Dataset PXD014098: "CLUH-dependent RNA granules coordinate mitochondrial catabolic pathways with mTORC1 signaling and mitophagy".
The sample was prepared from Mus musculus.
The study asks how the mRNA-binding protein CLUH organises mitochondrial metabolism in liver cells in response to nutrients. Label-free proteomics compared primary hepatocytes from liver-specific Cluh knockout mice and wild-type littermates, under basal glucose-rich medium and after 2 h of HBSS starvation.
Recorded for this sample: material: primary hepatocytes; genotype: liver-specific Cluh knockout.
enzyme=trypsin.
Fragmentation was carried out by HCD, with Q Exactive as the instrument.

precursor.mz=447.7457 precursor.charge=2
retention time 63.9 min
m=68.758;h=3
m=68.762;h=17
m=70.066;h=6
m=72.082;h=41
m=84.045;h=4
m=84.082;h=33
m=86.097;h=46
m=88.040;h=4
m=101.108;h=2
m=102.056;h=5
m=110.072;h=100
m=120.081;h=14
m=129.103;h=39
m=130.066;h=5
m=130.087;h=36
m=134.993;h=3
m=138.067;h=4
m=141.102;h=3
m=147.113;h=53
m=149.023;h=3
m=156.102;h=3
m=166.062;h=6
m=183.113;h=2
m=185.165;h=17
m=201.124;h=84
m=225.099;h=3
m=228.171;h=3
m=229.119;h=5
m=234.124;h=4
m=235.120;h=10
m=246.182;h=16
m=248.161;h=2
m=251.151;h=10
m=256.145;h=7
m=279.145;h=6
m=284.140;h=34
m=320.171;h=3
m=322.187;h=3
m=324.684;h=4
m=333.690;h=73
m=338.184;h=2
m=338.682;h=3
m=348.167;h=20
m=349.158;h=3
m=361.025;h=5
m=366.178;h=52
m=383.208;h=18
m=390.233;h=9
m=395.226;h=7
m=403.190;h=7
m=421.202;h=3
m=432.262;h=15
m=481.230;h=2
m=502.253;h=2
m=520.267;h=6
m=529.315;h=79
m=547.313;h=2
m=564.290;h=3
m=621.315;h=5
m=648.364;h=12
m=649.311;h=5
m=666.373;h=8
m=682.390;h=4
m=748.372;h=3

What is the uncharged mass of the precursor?
893.477 Da, calculated as (m/z − 1.00728) × 2.

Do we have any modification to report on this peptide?
Reportable modification: yes; deamidation on N1.

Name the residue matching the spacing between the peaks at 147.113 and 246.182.
They sit 99.069 apart, and that matches valine (V) (residue mass 99.068).

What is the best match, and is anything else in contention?
N[Deamidated]IHPWVK, probability 0.99

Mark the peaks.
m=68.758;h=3 unknown
m=68.762;h=17 unknown
m=70.066;h=6 immonium P
m=72.082;h=41 immonium V
m=84.045;h=4 unknown
m=84.082;h=33 immonium K-NH3
m=86.097;h=46 immonium L/I
m=88.040;h=4 a1
m=101.108;h=2 immonium K
m=102.056;h=5 unknown
m=110.072;h=100 immonium H
m=120.081;h=14 unknown
m=129.103;h=39 y1-H2O
m=130.066;h=5 unknown
m=130.087;h=36 y1-NH3
m=134.993;h=3 unknown
m=138.067;h=4 unknown
m=141.102;h=3 unknown
m=147.113;h=53 y1
m=149.023;h=3 unknown
m=156.102;h=3 unknown
m=166.062;h=6 unknown
m=183.113;h=2 unknown
m=185.165;h=17 unknown
m=201.124;h=84 a2
m=225.099;h=3 unknown
m=228.171;h=3 y2-H2O
m=229.119;h=5 b2
m=234.124;h=4 unknown
m=235.120;h=10 internal-HP
m=246.182;h=16 y2
m=248.161;h=2 unknown
m=251.151;h=10 internal-IH
m=256.145;h=7 internal-PW-CO
m=279.145;h=6 unknown
m=284.140;h=34 internal-PW
m=320.171;h=3 unknown
m=322.187;h=3 unknown
m=324.684;h=4 unknown
m=333.690;h=73 y5++
m=338.184;h=2 a3
m=338.682;h=3 unknown
m=348.167;h=20 b3-H2O
m=349.158;h=3 unknown
m=361.025;h=5 unknown
m=366.178;h=52 b3
m=383.208;h=18 internal-PWV
m=390.233;h=9 y6++
m=395.226;h=7 unknown
m=403.190;h=7 unknown
m=421.202;h=3 internal-HPW
m=432.262;h=15 y3
m=481.230;h=2 unknown
m=502.253;h=2 unknown
m=520.267;h=6 internal-HPWV
m=529.315;h=79 y4
m=547.313;h=2 unknown
m=564.290;h=3 unknown
m=621.315;h=5 a5
m=648.364;h=12 unknown
m=649.311;h=5 b5
m=666.373;h=8 y5
m=682.390;h=4 unknown
m=748.372;h=3 b6

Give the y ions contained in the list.
y1, y2, y3, y4, y5 and y6.

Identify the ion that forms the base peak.
Peak m/z 110.072 -> immonium H: the immonium ion of histidine.

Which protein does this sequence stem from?
Carbamoyl-phosphate synthase [ammonia], mitochondrial (Cps1, Q8C196), residues 936 to 942.